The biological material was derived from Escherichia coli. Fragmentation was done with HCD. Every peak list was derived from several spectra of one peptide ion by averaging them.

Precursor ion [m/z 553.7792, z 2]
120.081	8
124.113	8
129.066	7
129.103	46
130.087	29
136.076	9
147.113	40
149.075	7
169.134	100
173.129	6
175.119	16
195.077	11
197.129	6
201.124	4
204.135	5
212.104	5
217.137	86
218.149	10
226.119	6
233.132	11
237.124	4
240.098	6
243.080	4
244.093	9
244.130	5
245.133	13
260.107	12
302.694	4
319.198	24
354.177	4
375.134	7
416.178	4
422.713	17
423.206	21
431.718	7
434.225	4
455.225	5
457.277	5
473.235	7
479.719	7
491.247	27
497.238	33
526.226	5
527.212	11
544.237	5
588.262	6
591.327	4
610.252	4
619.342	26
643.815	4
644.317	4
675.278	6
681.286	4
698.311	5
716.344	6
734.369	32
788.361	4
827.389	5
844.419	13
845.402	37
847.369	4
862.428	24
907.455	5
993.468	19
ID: IMQDKGDTAK
Confidence: 0.99
Modifications: none; Elemental formula: C45H79N13O17S; Monoisotopic mass: 1105.5438 Da; Bond coverage: 9 of 9; Species: Escherichia coli; Residues whose order the peaks leave open: none
Peaks accounted for: y1 = 147.113 | y2 = 218.149 | y3 = 319.198 | y4 = 434.225 | y5 = 491.247 | y6 = 619.342 | y7 = 734.369 | y8 = 862.428 | y8 2+ = 431.718 | y9 = 993.468 | y9 2+ = 497.238 | b2 = 245.133 | b7 = 788.361 | y1-H2O = 129.103 | y1-NH3 = 130.087 | y2-NH3 = 201.124 | y5-H2O = 473.235 | y5-H2O 2+ = 237.124 | y8-H2O = 844.419 | y8-NH3 = 845.402 | y8-H2O 2+ = 422.713 | y8-NH3 2+ = 423.206 | a2 = 217.137 | QD internal = 244.093 | DK internal = 244.130 | MQ internal = 260.107 | MQD internal = 375.134 | DKGD internal = 416.178